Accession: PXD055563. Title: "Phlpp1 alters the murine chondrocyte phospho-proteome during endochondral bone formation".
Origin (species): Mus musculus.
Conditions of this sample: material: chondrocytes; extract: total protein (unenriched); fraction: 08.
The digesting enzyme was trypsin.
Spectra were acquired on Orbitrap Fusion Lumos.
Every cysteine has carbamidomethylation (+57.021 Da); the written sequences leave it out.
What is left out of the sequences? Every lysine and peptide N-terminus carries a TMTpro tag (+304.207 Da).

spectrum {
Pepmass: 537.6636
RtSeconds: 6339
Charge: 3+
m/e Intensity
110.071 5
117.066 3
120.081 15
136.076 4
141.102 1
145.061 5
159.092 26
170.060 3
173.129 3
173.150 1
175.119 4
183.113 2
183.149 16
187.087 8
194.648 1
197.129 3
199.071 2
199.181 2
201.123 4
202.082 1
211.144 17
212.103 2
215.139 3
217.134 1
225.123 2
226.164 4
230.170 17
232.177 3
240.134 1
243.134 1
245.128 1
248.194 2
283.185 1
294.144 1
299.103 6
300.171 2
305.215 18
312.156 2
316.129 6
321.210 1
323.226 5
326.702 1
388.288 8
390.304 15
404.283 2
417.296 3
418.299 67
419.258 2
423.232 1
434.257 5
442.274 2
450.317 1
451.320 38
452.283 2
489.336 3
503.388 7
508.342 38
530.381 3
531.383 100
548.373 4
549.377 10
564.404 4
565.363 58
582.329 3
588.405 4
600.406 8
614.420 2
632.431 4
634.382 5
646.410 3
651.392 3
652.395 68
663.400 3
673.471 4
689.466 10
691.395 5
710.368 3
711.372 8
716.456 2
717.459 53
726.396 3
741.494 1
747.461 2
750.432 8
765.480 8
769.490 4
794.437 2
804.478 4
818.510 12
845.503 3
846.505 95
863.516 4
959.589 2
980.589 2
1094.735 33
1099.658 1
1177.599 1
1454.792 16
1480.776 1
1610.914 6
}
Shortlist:
#1 LIWEISGGK (very strong)
PTMs: only the fixed ones; Calculated monoisotopic mass: 1609.9689 Da; Mass error: +0.1 ppm; Share of listed intensity explained: 67%; Cleavages seen: 8 of 8; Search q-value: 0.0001; Protein's organism: Mus musculus
Ion assignments: 117.066 int SG-CO, 145.061 int SG, 159.092 imm. W, 173.129 int IS-CO, 183.113 int IS-H2O, 201.123 int IS, 202.082 int SGG, 215.139 int EI-CO, 225.123 int EI-H2O, 226.164 y1²⁺, 243.134 int EI, 283.185 y3²⁺, 300.171 int IW, 305.215 whole tag, 316.129 int WE, 326.702 y4²⁺, 390.304 a1, 418.299 b1, 451.320 y1, 503.388 a2, 508.342 y2, 531.383 b2, 565.363 y3, 634.382 y4-H2O, 652.395 y4, 689.466 a3, 717.459 b3, 765.480 y5, 818.510 a4, 846.505 b4, 959.589 b5